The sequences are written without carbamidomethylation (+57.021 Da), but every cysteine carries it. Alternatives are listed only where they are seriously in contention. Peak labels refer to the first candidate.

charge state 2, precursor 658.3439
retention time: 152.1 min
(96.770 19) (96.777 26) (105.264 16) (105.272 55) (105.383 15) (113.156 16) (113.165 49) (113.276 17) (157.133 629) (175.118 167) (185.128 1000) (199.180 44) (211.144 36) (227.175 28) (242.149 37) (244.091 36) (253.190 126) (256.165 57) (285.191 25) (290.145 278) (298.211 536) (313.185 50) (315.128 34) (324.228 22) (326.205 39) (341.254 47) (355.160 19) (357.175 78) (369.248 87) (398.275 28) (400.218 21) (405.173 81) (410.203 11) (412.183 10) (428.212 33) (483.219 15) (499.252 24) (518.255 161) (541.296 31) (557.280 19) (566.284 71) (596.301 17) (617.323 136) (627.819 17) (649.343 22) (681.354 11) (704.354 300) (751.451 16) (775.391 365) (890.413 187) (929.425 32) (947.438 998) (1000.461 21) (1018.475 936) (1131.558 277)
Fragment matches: [(175.118, "y1 +R"), (290.145, "y2 +D"), (405.173, "y3 +D"), (518.255, "y4 +L"), (617.323, "y5 +V"), (704.354, "y6 +S"), (775.391, "y7 +A"), (890.413, "y8 +D"), (947.438, "y9 +G"), (1018.475, "y10 +A"), (1131.558, "y11 +L"), (566.284, "y11++"), (185.128, "b2 +AL"), (298.211, "b3 +L"), (369.248, "b4 +A"), (541.296, "b6 +GD"), (929.425, "y9-H2O"), (1000.461, "y10-H2O"), (557.280, "y11-H2O++"), (681.354, "b8-H2O"), (157.133, "a2"), (341.254, "a4"), (649.343, "parent-H2O++"), (199.180, "int(LL-CO)"), (227.175, "int(LL)"), (242.149, "int(LAG)"), (244.091, "int(AGD)"), (315.128, "int(AGDA)"), (357.175, "int(LAGD)")]
Likeliest peptide: ALLAGDASVLDDR
Estimated confidence: 99%
Calculated monoisotopic mass: 1314.6779 Da
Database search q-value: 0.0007
Precursor neutral mass: 1314.673 Da
Residues whose order the peaks leave open: A1-L2

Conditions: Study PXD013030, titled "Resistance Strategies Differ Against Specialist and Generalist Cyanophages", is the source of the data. Conditions of this sample: organism: Synechococcus; treatment: cyanophage infection. Enzymatic digestion was performed using trypsin. Which instrument and fragmentation? Q Exactive and HCD.